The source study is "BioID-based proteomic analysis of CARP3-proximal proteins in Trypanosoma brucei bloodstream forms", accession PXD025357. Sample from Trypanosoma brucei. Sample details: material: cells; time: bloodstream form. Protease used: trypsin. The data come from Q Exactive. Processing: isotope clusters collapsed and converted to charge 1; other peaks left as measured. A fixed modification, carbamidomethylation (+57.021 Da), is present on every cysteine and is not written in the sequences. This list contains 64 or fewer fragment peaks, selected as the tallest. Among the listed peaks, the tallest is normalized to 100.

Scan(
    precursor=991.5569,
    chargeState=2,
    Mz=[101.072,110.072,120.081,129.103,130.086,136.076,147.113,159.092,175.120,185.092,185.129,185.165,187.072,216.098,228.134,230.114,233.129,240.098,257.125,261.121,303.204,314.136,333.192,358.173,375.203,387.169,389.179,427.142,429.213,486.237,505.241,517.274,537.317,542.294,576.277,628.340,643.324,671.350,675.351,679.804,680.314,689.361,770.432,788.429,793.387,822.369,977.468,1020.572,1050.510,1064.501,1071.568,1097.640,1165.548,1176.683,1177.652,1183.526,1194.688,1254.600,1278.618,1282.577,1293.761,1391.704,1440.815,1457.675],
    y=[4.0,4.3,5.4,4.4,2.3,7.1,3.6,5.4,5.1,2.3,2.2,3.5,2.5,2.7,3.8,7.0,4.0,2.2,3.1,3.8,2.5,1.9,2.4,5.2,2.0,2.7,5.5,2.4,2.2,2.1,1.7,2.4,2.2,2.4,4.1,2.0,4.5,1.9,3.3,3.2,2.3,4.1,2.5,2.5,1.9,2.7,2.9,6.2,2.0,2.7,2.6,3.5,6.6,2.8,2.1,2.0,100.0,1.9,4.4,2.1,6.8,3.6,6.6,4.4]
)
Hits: {"IATQQFVPPGTVLLQVDR": "strong"}
PTMs: none | Formula: C90H148N24O26 | Precursor mass error: -0.2 ppm | Share of listed intensity explained: 57% | Order not fixed by the main ion series: I1-A2, T3-Q5, P9-L14, Q15-D17
Annotated peaks: 175.120 y1, 517.274 y4, 1097.640 y10, 1194.688 y11, 1293.761 y12, 1440.815 y13, 185.129 b2, 542.294 b5, 689.361 b6, 788.429 b7, 1176.683 y11-H2O, 1177.652 y11-NH3, 671.350 b6-H2O, 770.432 b7-H2O, 228.134 internal QV, 230.114 internal TQ, 257.125 internal QQ, 358.173 internal TQQ, 375.203 internal QFV, 429.213 internal ATQQ, 505.241 internal TQQF, 101.072 imm Q, 120.081 imm F